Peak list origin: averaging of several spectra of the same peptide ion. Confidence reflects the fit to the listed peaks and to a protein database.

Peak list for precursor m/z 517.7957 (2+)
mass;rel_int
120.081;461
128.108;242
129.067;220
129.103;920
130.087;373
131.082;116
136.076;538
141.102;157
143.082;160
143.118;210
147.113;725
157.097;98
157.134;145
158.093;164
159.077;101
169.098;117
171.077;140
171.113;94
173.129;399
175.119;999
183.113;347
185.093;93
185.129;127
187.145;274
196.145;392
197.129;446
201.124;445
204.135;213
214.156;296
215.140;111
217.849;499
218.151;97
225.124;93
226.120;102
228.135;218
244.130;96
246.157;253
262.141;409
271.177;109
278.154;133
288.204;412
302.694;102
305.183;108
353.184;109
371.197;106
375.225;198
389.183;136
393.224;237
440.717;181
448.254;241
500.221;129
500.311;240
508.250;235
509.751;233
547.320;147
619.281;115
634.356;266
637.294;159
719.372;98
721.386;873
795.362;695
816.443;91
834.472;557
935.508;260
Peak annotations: y1 at 175.119 | y2 at 246.157 | y4 at 448.254 | y5 at 547.320 | y6 at 634.356 | y7 at 721.386 | y8 at 834.472 | y9 at 935.508 | b2 at 201.124 | y1-17 at 158.093 | b2-18 at 183.113 | a2 at 173.129
Peptide matches:
* VTLSSVTTAR: firm
Modifications: none | Elemental formula: C43H79N13O16 | Calculated monoisotopic mass: 1033.5768 Da | Matched intensity: 29% | Residues whose order the peaks leave open: none

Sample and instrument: Sample origin: Escherichia coli. Fragmentation by HCD.